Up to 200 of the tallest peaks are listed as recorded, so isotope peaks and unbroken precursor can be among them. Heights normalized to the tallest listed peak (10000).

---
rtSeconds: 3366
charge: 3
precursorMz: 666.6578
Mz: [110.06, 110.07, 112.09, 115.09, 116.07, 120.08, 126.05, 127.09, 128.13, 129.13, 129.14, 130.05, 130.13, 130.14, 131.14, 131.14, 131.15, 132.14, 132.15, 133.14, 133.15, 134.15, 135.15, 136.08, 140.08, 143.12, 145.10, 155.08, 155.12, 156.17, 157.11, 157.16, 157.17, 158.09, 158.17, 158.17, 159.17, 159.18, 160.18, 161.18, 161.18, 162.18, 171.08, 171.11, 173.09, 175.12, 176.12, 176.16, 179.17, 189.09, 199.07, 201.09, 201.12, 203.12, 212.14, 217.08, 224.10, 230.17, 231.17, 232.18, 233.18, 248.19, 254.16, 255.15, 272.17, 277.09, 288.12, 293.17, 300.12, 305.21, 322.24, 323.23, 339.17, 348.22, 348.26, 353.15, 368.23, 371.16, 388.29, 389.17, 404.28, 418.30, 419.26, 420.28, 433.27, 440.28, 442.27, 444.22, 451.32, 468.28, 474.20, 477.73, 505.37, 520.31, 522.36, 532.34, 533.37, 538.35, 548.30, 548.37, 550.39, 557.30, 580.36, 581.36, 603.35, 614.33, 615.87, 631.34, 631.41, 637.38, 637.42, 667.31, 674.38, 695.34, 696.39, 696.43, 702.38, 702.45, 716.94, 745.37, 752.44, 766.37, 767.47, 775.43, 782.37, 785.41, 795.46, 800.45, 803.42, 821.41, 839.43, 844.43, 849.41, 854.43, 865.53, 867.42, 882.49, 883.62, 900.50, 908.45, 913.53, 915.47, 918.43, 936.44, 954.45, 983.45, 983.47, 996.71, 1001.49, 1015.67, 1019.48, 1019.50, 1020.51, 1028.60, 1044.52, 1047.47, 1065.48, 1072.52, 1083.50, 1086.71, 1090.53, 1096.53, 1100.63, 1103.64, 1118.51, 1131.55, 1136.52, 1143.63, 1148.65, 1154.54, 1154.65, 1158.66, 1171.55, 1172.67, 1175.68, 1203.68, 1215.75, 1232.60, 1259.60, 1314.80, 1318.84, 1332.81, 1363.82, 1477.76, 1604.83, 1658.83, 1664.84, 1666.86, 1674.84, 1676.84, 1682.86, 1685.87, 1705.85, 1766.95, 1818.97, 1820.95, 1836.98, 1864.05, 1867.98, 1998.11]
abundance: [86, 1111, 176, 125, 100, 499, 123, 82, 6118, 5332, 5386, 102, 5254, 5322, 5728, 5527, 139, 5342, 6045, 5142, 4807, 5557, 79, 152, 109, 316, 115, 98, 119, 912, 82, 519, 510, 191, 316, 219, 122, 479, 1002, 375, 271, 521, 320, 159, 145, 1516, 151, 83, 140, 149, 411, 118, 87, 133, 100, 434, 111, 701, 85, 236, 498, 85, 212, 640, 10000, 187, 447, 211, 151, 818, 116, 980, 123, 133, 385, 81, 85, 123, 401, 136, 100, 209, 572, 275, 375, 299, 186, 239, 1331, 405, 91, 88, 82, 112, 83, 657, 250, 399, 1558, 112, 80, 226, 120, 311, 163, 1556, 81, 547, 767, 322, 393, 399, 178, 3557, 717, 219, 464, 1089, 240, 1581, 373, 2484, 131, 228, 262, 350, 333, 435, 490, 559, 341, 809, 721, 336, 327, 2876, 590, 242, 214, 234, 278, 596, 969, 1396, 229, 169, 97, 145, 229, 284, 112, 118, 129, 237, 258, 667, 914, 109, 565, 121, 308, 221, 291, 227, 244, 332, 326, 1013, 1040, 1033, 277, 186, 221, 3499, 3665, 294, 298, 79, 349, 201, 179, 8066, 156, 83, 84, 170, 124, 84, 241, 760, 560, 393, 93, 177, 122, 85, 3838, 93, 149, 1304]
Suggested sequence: (+304.21)-NEM(+15.99)ATSEAVMGLGDPR
P(correct): 99%
Mods: a TMTpro tag on the N-terminus and oxidation on M3
Molecular formula: C75[13C]7H137N21[15N]2O30S2
Theoretical neutral mass: 1996.9519 Da
Explained intensity: 63%
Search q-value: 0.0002
Protein: Gamma-aminobutyric acid receptor subunit beta-2 (Gabrb2, P63138)
Measured neutral mass: 1996.952 Da
Assignments:
175.12	y1
272.17	y2
444.22	y4
557.30	y5
614.33	y6
745.37	y7
844.43	y8
915.47	y9
1044.52	y10
1131.55	y11
1232.60	y12
419.26	b1
548.30	b2
695.34	b3
766.37	b4
867.42	b5
954.45	b6
1083.50	b7
1154.54	b8
157.11	y1-H2O
158.09	y1-NH3
254.16	y2-H2O
255.15	y2-NH3
631.34	b3-CH4SO
702.38	b4-CH4SO
803.42	b5-CH4SO
849.41	b5-H2O
936.44	b6-H2O
1019.50	b7-CH4SO
1065.48	b7-H2O
1090.53	b8-CH4SO
1136.52	b8-H2O
520.31	a2
839.43	a5
288.12	SEA internal
389.17	ATSE internal
112.09	R-NH3 immonium
305.21	cleaved tag
128.13	tag reporter
129.13	tag reporter
129.14	tag reporter
130.13	tag reporter
130.14	tag reporter
131.14	tag reporter
131.14	tag reporter
131.15	tag reporter
132.14	tag reporter
132.15	tag reporter
133.14	tag reporter
133.15	tag reporter
134.15	tag reporter
135.15	tag reporter
176.12	y1+i

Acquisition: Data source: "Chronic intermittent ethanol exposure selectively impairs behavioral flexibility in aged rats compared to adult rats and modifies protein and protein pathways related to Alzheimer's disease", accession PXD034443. The sample under study is from Rattus norvegicus. Digestion was done with trypsin. Measured on Q Exactive HF.